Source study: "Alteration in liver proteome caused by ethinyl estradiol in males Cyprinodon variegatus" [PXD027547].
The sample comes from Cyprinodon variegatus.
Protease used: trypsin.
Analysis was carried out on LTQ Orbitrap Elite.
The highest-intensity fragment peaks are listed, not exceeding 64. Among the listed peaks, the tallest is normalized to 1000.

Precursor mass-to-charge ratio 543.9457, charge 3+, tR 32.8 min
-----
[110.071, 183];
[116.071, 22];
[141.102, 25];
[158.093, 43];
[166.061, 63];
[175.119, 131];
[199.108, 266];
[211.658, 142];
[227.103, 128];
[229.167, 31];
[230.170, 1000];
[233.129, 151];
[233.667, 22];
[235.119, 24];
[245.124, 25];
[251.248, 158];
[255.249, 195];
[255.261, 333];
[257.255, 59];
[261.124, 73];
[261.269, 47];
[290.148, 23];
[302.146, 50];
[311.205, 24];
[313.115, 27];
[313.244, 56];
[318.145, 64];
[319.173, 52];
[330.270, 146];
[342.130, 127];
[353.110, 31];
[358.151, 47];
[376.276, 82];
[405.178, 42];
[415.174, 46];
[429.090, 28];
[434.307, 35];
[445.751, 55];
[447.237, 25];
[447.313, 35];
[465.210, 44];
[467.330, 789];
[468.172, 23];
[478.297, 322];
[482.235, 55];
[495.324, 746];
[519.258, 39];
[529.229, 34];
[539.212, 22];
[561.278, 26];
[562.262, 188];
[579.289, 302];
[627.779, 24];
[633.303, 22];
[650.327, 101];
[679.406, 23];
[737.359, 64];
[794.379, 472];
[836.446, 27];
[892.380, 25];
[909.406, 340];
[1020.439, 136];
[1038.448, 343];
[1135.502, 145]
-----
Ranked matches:
* (+229.16)-KHPEDGSAPYGSR | strong
* K(+229.16)HPEDGSAPYGSR | very weak
Positional isomers that this scan does not fully resolve.
Modifications: a TMT 6/10/11-plex tag on the N-terminus; Formula: C67[13C]4H109N20[15N]O23; Precursor error: +2.6 ppm
Explained peaks (best match):
-----
[110.071, 183] "immonium H";
[116.071, 22] "n/a";
[141.102, 25] "n/a";
[158.093, 43] "y1-NH3";
[166.061, 63] "n/a";
[175.119, 131] "y1";
[199.108, 266] "int PE-CO";
[211.658, 142] "n/a";
[227.103, 128] "int PE";
[229.167, 31] "n/a";
[230.170, 1000] "whole tag";
[233.129, 151] "int PY-CO";
[233.667, 22] "n/a";
[235.119, 24] "int HP";
[245.124, 25] "y2-NH3";
[251.248, 158] "n/a";
[255.249, 195] "n/a";
[255.261, 333] "n/a";
[257.255, 59] "n/a";
[261.124, 73] "int PY";
[261.269, 47] "n/a";
[290.148, 23] "y5²⁺";
[302.146, 50] "y3-NH3";
[311.205, 24] "n/a";
[313.115, 27] "n/a";
[313.244, 56] "n/a";
[318.145, 64] "int PYG";
[319.173, 52] "y3";
[330.270, 146] "a1";
[342.130, 127] "int PED";
[353.110, 31] "n/a";
[358.151, 47] "n/a";
[376.276, 82] "n/a";
[405.178, 42] "int PYGS";
[415.174, 46] "n/a";
[429.090, 28] "n/a";
[434.307, 35] "n/a";
[445.751, 55] "n/a";
[447.237, 25] "b6²⁺";
[447.313, 35] "n/a";
[465.210, 44] "y4-NH3";
[467.330, 789] "a2";
[468.172, 23] "n/a";
[478.297, 322] "b2-NH3";
[482.235, 55] "y4";
[495.324, 746] "b2";
[519.258, 39] "n/a";
[529.229, 34] "n/a";
[539.212, 22] "n/a";
[561.278, 26] "y5-H2O";
[562.262, 188] "y5-NH3";
[579.289, 302] "y5";
[627.779, 24] "y12-H2O²⁺";
[633.303, 22] "y6-NH3";
[650.327, 101] "y6";
[679.406, 23] "n/a";
[737.359, 64] "y7";
[794.379, 472] "y8";
[836.446, 27] "b5";
[892.380, 25] "y9-NH3";
[909.406, 340] "y9";
[1020.439, 136] "y10-H2O";
[1038.448, 343] "y10";
[1135.502, 145] "y11"
-----